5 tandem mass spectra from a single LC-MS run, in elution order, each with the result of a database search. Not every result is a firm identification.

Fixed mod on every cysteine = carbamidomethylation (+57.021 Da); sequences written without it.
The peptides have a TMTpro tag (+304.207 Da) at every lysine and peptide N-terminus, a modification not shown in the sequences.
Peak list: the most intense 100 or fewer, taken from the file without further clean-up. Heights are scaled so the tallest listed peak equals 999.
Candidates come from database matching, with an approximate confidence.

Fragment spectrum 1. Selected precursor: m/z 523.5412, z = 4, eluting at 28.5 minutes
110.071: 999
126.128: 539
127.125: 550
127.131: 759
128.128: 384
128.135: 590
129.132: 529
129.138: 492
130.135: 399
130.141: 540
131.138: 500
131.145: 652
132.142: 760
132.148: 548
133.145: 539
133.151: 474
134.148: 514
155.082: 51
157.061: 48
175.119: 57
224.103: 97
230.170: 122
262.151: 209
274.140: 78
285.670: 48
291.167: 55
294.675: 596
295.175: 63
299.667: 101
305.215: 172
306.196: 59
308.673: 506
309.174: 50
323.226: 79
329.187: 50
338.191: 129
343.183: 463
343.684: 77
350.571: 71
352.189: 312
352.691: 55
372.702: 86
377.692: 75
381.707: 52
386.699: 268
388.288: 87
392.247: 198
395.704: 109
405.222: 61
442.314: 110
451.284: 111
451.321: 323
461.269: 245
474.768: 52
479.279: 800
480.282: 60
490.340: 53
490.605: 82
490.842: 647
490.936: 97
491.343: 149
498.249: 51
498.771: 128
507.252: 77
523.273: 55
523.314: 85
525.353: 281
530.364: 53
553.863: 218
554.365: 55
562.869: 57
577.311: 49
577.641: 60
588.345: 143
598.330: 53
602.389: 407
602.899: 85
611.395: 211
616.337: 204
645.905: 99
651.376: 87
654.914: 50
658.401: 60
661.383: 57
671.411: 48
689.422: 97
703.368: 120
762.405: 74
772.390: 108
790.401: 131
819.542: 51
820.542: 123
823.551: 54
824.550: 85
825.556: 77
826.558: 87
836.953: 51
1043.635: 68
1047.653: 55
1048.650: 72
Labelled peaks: y1 (451.32) | y2^2 (442.31) | y3^2 (490.84) | y6^2 (651.38) | b1 (392.25) | b2 (479.28) | b3 (616.34) | b3^2 (308.67) | b4 (703.37) | b4^2 (352.19) | b5 (790.40) | b5^2 (395.70) | y4-H3PO4^2 (525.35) | y5-H3PO4^2 (553.86) | y6-H3PO4^2 (602.39) | y7-H3PO4^2 (645.91) | y8-H3PO4^2 (689.42) | b2-H2O (461.27) | b3-H2O (598.33) | b3-H2O^2 (299.67) | b4-H2O^2 (343.18) | b5-H2O (772.39) | b5-H2O^2 (386.70) | b8-H3PO4^2 (507.25) | a2 (451.28) | a3 (588.35) | a5 (762.41) | internal-PG (155.08) | internal-PK (530.36) | immonium H (110.07) | whole tag (305.22) | reporter ion (126.13) | reporter ion (127.13) | reporter ion (127.13) | reporter ion (128.13) | reporter ion (128.14) | reporter ion (129.13) | reporter ion (129.14) | reporter ion (130.14) | reporter ion (130.14) | reporter ion (131.14) | reporter ion (131.15) | reporter ion (132.14) | reporter ion (132.15) | reporter ion (133.15) | reporter ion (133.15) | reporter ion (134.15) | b3^2 M+1 (309.17) | b4-H2O^2 M+1 (343.68) | b4^2 M+1 (352.69) | b2 M+1 (480.28) | y3^2 M+1 (491.34) | y5-H3PO4^2 M+1 (554.37)
Interpretation: SSHSSPGS(+79.97)PKK (prob. 99%)

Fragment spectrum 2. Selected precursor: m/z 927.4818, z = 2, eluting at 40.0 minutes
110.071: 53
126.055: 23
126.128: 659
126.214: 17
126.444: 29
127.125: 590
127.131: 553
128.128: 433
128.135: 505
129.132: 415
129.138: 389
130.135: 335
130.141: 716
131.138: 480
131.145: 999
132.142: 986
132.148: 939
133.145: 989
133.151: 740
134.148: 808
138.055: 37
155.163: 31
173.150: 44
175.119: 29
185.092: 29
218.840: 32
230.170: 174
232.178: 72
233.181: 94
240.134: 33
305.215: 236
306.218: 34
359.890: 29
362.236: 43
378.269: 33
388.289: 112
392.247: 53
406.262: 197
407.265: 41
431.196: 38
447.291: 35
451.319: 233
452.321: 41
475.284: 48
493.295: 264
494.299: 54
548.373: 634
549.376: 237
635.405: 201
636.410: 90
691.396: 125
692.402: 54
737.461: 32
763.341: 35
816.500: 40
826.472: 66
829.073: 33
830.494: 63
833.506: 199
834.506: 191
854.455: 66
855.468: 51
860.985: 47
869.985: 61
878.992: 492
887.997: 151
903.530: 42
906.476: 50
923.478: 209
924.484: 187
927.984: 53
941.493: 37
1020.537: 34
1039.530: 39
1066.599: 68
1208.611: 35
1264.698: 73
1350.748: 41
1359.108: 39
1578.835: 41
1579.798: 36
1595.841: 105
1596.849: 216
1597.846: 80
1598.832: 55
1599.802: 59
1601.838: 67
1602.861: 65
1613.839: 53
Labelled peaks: y1 (451.32) | y2 (548.37) | y3 (635.41) | y5 (833.51) | b1 (406.26) | b2 (493.30) | b4 (691.40) | b5 (854.46) | b2-H2O (475.28) | b6-H3PO4 (923.48) | b7-H3PO4 (1020.54) | b9-H3PO4 (1208.61) | a1 (378.27) | internal-SP (185.09) | whole tag (305.22) | reporter ion (126.13) | reporter ion (127.13) | reporter ion (127.13) | reporter ion (128.13) | reporter ion (128.14) | reporter ion (129.13) | reporter ion (129.14) | reporter ion (130.14) | reporter ion (130.14) | reporter ion (131.14) | reporter ion (131.15) | reporter ion (132.14) | reporter ion (132.15) | reporter ion (133.15) | reporter ion (133.15) | reporter ion (134.15) | whole tag M+1 (306.22) | b1 M+1 (407.27) | y1 M+1 (452.32) | b2 M+1 (494.30) | y2 M+1 (549.38) | y3 M+1 (636.41) | b4 M+1 (692.40) | y5 M+1 (834.51) | b6-H3PO4 M+1 (924.48)
Interpretation: TSPTYS(+79.97)PTSPK (prob. 98%)

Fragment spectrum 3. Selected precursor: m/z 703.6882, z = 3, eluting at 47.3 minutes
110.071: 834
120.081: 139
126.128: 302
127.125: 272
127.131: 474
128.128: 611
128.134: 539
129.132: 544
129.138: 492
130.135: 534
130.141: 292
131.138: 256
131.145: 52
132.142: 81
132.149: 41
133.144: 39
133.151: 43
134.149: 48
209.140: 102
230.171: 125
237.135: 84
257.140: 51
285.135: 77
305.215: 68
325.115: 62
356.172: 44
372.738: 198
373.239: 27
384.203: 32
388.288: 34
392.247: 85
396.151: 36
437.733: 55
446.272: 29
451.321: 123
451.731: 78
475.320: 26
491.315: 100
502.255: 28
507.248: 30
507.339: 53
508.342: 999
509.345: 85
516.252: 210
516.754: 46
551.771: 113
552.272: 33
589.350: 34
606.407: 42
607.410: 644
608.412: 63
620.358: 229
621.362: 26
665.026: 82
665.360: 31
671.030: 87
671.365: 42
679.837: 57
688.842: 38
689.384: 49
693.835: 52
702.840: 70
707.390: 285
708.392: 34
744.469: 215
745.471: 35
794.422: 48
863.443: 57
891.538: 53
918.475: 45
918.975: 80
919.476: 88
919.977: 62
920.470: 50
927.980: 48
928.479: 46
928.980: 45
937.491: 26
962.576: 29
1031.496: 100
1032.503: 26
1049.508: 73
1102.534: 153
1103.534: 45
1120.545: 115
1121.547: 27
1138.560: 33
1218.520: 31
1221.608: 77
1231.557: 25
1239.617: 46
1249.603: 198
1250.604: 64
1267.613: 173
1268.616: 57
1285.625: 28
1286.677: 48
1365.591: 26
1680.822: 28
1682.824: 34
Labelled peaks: y1 (451.32) | y2 (508.34) | y3 (607.41) | y4 (744.47) | y4^2 (372.74) | y5 (891.54) | y5^2 (446.27) | y6 (962.58) | b1 (392.25) | b2 (491.32) | b3 (620.36) | b4 (707.39) | b5 (794.42) | b9 (1218.52) | b10 (1365.59) | b4-H2O (689.38) | b6-H3PO4 (863.44) | b8-H3PO4 (1049.51) | b9-H3PO4 (1120.55) | b10-H3PO4 (1267.61) | p-H3PO4^3 (671.03) | internal-HV-CO (209.14) | internal-HV (237.14) | internal-FH-CO (257.14) | internal-FH (285.14) | internal-AFH (356.17) | internal-FHV (384.20) | immonium H (110.07) | immonium F (120.08) | whole tag (305.22) | reporter ion (126.13) | reporter ion (127.13) | reporter ion (127.13) | reporter ion (128.13) | reporter ion (128.13) | reporter ion (129.13) | reporter ion (129.14) | reporter ion (130.14) | reporter ion (130.14) | reporter ion (131.14) | reporter ion (131.15) | reporter ion (132.14) | reporter ion (132.15) | reporter ion (133.14) | reporter ion (133.15) | reporter ion (134.15) | y4^2 M+1 (373.24) | y2 M+1 (509.35) | y3 M+1 (608.41) | b3 M+1 (621.36) | p-H3PO4^3 M+1 (671.37) | b4 M+1 (708.39) | y4 M+1 (745.47) | b9-H3PO4 M+1 (1121.55) | b10-H3PO4 M+1 (1268.62)
Interpretation: SVESSS(+79.97)GEAFHVGK (prob. 95%)

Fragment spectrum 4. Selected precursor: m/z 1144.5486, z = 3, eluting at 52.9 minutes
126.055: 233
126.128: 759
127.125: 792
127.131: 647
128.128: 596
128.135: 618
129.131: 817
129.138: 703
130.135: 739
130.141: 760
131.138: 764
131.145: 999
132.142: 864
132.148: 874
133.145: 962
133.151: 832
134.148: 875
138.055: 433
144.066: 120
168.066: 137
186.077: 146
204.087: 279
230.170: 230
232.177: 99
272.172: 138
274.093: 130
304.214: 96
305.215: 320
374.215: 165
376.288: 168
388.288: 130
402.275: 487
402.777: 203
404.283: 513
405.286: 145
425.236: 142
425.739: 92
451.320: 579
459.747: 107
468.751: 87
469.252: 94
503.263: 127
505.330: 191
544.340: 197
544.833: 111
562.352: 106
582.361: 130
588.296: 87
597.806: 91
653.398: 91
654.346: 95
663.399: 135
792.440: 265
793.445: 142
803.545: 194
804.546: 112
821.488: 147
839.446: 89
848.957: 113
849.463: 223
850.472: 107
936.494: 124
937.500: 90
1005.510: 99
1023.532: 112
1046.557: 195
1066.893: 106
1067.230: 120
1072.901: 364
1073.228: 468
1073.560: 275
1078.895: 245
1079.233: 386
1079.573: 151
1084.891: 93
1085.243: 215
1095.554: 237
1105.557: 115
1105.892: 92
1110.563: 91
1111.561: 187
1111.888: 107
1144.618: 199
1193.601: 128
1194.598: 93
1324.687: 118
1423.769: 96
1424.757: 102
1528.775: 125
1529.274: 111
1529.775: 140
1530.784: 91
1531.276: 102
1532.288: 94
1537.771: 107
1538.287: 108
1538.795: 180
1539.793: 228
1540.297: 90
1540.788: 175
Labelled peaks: y1 (451.32) | y2^2 (304.21) | y4 (803.55) | y4^2 (402.28) | b1 (404.28) | b2 (505.33) | b3 (562.35) | b4 (663.40) | b5 (792.44) | b6 (849.46) | b7 (936.49) | b8 (1023.53) | b9 (1110.56) | b11 (1324.69) | b12 (1423.77) | y18-H3PO4^2 (1111.56) | b3-H2O (544.34) | b8-H2O (1005.51) | b10-H2O (1193.60) | a1 (376.29) | whole tag (305.22) | reporter ion (126.13) | reporter ion (127.13) | reporter ion (127.13) | reporter ion (128.13) | reporter ion (128.14) | reporter ion (129.13) | reporter ion (129.14) | reporter ion (130.14) | reporter ion (130.14) | reporter ion (131.14) | reporter ion (131.15) | reporter ion (132.14) | reporter ion (132.15) | reporter ion (133.15) | reporter ion (133.15) | reporter ion (134.15) | y4^2 M+1 (402.78) | b1 M+1 (405.29) | b5 M+1 (793.45) | y4 M+1 (804.55) | b6 M+1 (850.47) | b7 M+1 (937.50) | b10-H2O M+1 (1194.60)
Interpretation: VTGTEGSSSTLVDYTSTSS(+79.97)TGGS(+79.97)PVRK with an M+2 precursor (prob. 40%) or VTGTEGSSSTLVDYTSTSST(+79.97)GGS(+79.97)PVRK with an M+2 precursor (prob. 40%) or VTGTEGSSSTLVDY(+79.97)TSTSSTGGS(+79.97)PVRK with an M+2 precursor (prob. 5%)

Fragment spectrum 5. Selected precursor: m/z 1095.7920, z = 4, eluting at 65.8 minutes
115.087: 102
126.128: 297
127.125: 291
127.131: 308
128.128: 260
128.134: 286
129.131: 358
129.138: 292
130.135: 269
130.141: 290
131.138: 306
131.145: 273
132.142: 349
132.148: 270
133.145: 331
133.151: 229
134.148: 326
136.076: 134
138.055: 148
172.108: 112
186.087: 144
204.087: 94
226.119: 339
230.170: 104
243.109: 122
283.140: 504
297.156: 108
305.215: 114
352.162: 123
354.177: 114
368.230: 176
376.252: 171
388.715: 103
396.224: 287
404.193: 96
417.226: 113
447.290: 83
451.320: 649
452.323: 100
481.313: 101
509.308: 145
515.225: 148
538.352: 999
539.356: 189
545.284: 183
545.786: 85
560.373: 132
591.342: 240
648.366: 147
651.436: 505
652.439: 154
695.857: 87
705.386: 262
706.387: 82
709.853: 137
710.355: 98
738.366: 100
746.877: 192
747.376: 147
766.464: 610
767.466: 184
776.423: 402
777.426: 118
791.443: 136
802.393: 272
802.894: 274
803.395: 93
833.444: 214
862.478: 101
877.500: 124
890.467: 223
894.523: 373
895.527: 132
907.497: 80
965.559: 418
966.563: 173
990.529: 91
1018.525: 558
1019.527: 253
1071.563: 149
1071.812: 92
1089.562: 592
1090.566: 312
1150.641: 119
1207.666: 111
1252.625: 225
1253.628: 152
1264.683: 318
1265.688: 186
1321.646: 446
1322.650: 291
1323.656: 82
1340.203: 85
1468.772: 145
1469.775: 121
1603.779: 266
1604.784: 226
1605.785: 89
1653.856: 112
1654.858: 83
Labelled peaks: y1 (451.32) | y2 (538.35) | y3 (651.44) | y4 (766.46) | y5 (894.52) | y6 (965.56) | y8 (1150.64) | y9 (1207.67) | y10 (1264.68) | y12 (1468.77) | y14 (1653.86) | b1 (376.25) | b4 (591.34) | b5 (648.37) | b6 (705.39) | b7 (776.42) | b8 (833.44) | b9 (890.47) | b10 (1018.53) | b11 (1089.56) | b12 (1252.63) | y5-NH3 (877.50) | b13-H3PO4 (1321.65) | b16-H3PO4 (1603.78) | a10 (990.53) | internal-GQ (186.09) | internal-QP (226.12) | internal-GGQ (243.11) | internal-PGQ (283.14) | internal-PQA (297.16) | internal-QPQ (354.18) | internal-PQGL (396.22) | internal-PQGLL (509.31) | immonium Y (136.08) | whole tag (305.22) | reporter ion (126.13) | reporter ion (127.13) | reporter ion (127.13) | reporter ion (128.13) | reporter ion (128.13) | reporter ion (129.13) | reporter ion (129.14) | reporter ion (130.14) | reporter ion (130.14) | reporter ion (131.14) | reporter ion (131.15) | reporter ion (132.14) | reporter ion (132.15) | reporter ion (133.15) | reporter ion (133.15) | reporter ion (134.15) | y1 M+1 (452.32) | y2 M+1 (539.36) | y3 M+1 (652.44) | b6 M+1 (706.39) | y4 M+1 (767.47) | b7 M+1 (777.43) | y5 M+1 (895.53) | y6 M+1 (966.56) | b10 M+1 (1019.53) | b11 M+1 (1090.57) | b12 M+1 (1253.63) | y10 M+1 (1265.69) | b13-H3PO4 M+1 (1322.65) | b13-H3PO4 M+2 (1323.66) | y12 M+1 (1469.78) | b16-H3PO4 M+1 (1604.78) | b16-H3PO4 M+2 (1605.79) | y14 M+1 (1654.86)
Interpretation: ASGAGGAGGQAYS(+79.97)PGQPQGLLGPQAYGQGFGGGQAQDLSK with an M+1 precursor (prob. 95%)

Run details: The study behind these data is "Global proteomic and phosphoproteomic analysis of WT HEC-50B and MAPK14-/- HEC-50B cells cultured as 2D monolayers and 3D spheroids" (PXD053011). The sample derives from Homo sapiens. The sample: strain: HEC-50B; material: cells; time: 12 days culture; extract: phosphopeptides (Fe-NTA enrichment); mixed conditions: wild type and MAPK14 knockout, 2D monolayer and 3D spheroid; fraction: 3. Digested with trypsin. For these measurements the instrument was Orbitrap Exploris 480 and fragmentation was done by HCD.